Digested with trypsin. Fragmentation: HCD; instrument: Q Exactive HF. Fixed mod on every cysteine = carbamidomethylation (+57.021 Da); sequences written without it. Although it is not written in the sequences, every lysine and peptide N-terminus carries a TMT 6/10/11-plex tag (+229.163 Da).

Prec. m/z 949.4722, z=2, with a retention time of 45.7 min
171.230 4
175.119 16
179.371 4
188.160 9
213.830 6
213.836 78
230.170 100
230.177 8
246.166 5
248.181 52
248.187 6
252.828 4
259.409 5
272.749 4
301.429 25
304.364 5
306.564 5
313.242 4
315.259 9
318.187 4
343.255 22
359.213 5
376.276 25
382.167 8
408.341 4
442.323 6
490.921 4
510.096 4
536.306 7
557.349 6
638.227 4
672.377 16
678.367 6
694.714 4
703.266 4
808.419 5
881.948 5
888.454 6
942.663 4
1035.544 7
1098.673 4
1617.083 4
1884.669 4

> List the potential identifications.
LVDDTDAMSNACK (prob. 0.99)

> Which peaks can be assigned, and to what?
whole tag: 230.170
y1: 376.276
b1: 343.255
b4: 672.377
a1: 315.259
y2: 536.306
b2: 442.323
b3: 557.349
b6: 888.454
y5: 808.419

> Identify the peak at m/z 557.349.
At m/z 557.349 the ion is b3, which denotes the first 3 residues (LVD), charge 1+.